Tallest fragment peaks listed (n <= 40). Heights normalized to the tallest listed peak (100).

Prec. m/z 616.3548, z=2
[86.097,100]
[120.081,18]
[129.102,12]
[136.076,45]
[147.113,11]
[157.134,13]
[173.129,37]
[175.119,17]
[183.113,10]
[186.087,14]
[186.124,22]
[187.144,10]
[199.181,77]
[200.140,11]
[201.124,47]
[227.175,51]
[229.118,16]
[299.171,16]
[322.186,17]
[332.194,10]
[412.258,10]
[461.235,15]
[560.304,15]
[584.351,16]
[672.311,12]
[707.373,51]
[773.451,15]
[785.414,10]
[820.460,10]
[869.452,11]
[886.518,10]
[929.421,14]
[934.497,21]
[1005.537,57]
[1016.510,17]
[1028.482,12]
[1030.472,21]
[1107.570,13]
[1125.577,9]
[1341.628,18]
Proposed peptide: ILANIFVENAK
Match probability: 99%
Modified residues: none
Monoisotopic mass: 1230.6972 Da
Precursor mass error: -1.8 ppm
Intensity explained: 62%
Bond coverage: 8 of 10
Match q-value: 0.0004
Residues the ladder does not order: N9-A10
Explained peaks:
[86.097,100] "L/I immonium"
[120.081,18] "F immonium"
[129.102,12] "y1-18"
[136.076,45] "?"
[147.113,11] "y1"
[157.134,13] "?"
[173.129,37] "?"
[175.119,17] "?"
[183.113,10] "?"
[186.087,14] "AN internal"
[186.124,22] "?"
[187.144,10] "?"
[199.181,77] "a2"
[200.140,11] "y2-18"
[201.124,47] "y2-17"
[227.175,51] "b2"
[229.118,16] "VE internal"
[299.171,16] "LAN internal"
[322.186,17] "?"
[332.194,10] "y3"
[412.258,10] "b4"
[461.235,15] "y4"
[560.304,15] "y5"
[584.351,16] "?"
[672.311,12] "?"
[707.373,51] "y6"
[773.451,15] "?"
[785.414,10] "?"
[820.460,10] "y7"
[869.452,11] "?"
[886.518,10] "?"
[929.421,14] "?"
[934.497,21] "y8"
[1005.537,57] "y9"
[1016.510,17] "?"
[1028.482,12] "?"
[1030.472,21] "?"
[1107.570,13] "?"
[1125.577,9] "?"
[1341.628,18] "?"

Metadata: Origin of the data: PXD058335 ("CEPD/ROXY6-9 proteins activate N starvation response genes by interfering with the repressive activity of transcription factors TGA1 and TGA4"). Taxonomy: Arabidopsis thaliana. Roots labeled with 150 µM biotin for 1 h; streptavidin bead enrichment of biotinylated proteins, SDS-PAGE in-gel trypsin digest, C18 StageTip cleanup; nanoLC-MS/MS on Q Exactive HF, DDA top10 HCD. Sample details: strain: Col-0; material: root; treatment: biotin 150 µM, 1 h; extract: streptavidin pull-down of biotinylated proteins. Digestion was done with trypsin. MS used: Q Exactive HF. The software merged each recognised isotope cluster into one peak at charge 1.